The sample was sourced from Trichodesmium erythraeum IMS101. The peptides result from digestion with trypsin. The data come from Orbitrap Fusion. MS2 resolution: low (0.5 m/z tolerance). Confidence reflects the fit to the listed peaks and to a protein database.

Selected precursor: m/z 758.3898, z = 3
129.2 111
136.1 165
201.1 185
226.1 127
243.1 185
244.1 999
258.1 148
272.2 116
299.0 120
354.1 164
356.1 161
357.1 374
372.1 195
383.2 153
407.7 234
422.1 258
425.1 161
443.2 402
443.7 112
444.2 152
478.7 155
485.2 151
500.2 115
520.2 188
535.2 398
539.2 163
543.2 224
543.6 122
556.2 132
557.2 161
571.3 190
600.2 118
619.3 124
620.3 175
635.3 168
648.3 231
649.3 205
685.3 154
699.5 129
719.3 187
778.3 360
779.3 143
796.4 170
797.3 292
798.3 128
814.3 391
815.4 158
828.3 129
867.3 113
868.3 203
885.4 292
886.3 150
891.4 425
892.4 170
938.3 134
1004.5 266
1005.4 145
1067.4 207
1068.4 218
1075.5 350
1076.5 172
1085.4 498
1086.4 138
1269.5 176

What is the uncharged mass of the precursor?
Neutral mass: 2272.148 Da; formula: (m/z − 1.00728) × 3.

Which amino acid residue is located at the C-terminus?
K, that is, lysine.

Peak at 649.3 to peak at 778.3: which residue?
The distance between the peaks is 129.0, which fits the residue mass of glutamate (E), 129.0.

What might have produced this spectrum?
QELADQEAAELAIIEEYLPK (99%)

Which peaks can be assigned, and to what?
y2 (244.1) | b10 (1085.4) | y7 (891.4) | b8(2+) (443.2) | b7 (814.3) | y3 (357.1) | y6 (778.3) | y9 (1075.5) | b8 (885.4) | y8 (1004.5) | b10(2+) (543.2) | b10-H2O (1067.4) | y5 (649.3) | b8-NH3 or b16-H2O(2+) (868.3) | y4 (520.2) | b12 (1269.5) | y9 iso1 (1076.5) | b7-H2O (796.4) | y7 iso1 (892.4) | b12(2+) (635.3) | Y immonium (136.1) | b3-NH3 (354.1) | b5-H2O (539.2) | b4-NH3 (425.1) | b5 (557.2) | b7 iso1 (815.4) | b6 (685.3) | b8 iso1 (886.3) | b2 (258.1) | y8 iso1 (1005.4) | y6 iso1 (779.3) | b10 iso1 (1086.4) | b9-H2O (938.3) | y2-H2O (226.1) | b8-H2O (867.3)

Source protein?
GatB/Yqey (Tery_0596, Q118N4), residues 77 to 96.